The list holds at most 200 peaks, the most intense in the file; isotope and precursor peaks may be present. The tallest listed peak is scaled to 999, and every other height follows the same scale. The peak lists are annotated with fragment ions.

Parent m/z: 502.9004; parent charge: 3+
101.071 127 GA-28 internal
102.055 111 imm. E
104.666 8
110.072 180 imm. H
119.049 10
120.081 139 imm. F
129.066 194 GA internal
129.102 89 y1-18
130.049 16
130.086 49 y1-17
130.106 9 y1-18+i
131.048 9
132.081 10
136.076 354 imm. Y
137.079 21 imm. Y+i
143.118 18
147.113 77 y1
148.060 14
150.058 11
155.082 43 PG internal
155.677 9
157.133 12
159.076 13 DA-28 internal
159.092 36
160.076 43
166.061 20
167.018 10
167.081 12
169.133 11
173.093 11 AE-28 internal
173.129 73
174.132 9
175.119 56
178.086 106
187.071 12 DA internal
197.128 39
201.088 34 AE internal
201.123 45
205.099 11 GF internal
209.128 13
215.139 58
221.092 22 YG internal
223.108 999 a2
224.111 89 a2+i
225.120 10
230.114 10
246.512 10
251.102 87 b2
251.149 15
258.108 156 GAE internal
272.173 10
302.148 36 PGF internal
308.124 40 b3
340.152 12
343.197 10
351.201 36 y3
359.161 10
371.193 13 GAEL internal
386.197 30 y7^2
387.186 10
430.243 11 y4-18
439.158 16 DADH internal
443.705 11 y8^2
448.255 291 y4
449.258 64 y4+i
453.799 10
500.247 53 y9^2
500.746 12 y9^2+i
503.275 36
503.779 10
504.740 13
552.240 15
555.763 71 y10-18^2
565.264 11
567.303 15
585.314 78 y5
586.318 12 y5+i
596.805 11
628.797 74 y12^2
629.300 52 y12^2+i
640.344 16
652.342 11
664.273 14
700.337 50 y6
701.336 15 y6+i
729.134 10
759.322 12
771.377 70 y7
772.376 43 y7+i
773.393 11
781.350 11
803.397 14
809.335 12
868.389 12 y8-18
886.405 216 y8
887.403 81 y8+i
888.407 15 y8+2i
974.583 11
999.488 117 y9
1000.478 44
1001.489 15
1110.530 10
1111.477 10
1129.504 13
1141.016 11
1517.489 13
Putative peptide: SYGAELDADHPGFK
Estimated confidence: 99%
Monoisotopic mass: 1505.6787 Da | Source protein: Phenylalanine-4-hydroxylase (PAH, P00439) | Location: 137-150 | Measured neutral mass: 1505.679 Da

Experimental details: This one is from Homo sapiens. Sample details: method: Q Exactive, LC-MS/MS. Fragmentation mode: HCD.